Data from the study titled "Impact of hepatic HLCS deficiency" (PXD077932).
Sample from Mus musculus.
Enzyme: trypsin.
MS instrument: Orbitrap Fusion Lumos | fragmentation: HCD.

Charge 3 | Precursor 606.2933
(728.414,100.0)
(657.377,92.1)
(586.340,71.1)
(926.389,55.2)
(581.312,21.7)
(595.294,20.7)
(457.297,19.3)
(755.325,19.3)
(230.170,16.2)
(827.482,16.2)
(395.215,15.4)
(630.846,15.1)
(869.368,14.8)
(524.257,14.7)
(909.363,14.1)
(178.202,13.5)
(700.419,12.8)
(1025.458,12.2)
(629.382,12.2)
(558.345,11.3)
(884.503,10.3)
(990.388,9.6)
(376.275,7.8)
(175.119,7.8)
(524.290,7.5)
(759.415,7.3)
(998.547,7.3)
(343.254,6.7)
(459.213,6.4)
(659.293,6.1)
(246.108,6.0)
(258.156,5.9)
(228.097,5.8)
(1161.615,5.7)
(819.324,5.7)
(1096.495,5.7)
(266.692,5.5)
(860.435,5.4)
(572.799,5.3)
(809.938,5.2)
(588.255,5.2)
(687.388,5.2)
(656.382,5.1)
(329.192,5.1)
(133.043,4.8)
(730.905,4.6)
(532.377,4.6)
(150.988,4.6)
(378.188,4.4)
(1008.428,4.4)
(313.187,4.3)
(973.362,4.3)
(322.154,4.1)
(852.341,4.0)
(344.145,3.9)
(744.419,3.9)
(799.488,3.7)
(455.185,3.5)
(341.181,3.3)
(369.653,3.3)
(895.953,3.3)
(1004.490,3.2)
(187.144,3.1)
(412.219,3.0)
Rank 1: (tmt)-LNEAAVGNC(cam)AEHM(ox)R (confidence 99%)
Modified residues: a TMT 6/10/11-plex tag on the N-terminus, carbamidomethylation on C9 and oxidation on M13; Chemical formula: C70[13C]4H122N23[15N]O25S2; Calculated mass: 1815.8559 Da; Matched intensity: 75%; Cleavages seen: 13 of 13; Protein match: Coiled-coil-helix-coiled-coil-helix domain-containing protein 5 (Chchd5, Q9CQP3); Protein positions: 71-84; Precursor neutral mass: 1815.858 Da; Stretches of unproven order: none
Assignments: 175.119 -> y1, 322.154 -> y2, 459.213 -> y3, 588.255 -> y4, 659.293 -> y5, 819.324 -> y6, 990.388 -> y8, 343.254 -> b1, 457.297 -> b2, 586.340 -> b3, 657.377 -> b4, 728.414 -> b5, 827.482 -> b6, 884.503 -> b7, 998.547 -> b8, 258.156 -> y2-CH4SO, 395.215 -> y3-CH4SO, 524.257 -> y4-CH4SO, 595.294 -> y5-CH4SO, 755.325 -> y6-CH4SO, 869.368 -> y7-CH4SO, 926.389 -> y8-CH4SO, 973.362 -> y8-NH3, 1025.458 -> y9-CH4SO, 1096.495 -> y10-CH4SO, 558.345 -> a3, 629.382 -> a4, 700.419 -> a5, 799.488 -> a6, 133.043 -> imm C(cam), 230.170 -> tag ion